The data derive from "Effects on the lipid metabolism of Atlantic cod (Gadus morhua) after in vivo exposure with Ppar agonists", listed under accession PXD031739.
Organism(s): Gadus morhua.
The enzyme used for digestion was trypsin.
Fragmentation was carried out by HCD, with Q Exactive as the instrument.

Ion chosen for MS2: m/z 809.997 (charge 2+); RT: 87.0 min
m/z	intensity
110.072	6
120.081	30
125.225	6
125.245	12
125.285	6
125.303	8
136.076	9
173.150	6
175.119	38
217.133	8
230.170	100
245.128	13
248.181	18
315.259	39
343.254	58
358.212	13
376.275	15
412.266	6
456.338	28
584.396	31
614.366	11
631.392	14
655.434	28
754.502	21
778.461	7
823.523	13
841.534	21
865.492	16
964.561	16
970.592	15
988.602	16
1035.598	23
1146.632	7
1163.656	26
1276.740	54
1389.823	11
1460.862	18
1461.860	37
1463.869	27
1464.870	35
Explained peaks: imm(F) at 120.08, y1 at 175.12, int. FP-CO at 217.13, cleaved tag at 230.17, int. FP at 245.13, a1 at 315.26, b1 at 343.25, int. PFL at 358.21, b2 at 456.34, b3 at 584.40, y5-NH3 at 614.37, y5 at 631.39, b4 at 655.43, b5 at 754.50, y6 at 778.46, b6-H2O at 823.52, b6 at 841.53, y7 at 865.49, y8 at 964.56, b7-H2O at 970.59, b7 at 988.60, y9 at 1035.60, y10-NH3 at 1146.63, y10 at 1163.66, y11 at 1276.74
Best candidate: [TMT6plex]-ILQAVSFPFLVR
Posterior probability: 0.99
Modifications: a TMT 6/10/11-plex tag on the N-terminus
Monoisotopic mass: 1617.9809 Da
Matched intensity: 74%
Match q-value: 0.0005
Precursor neutral mass: 1617.979 Da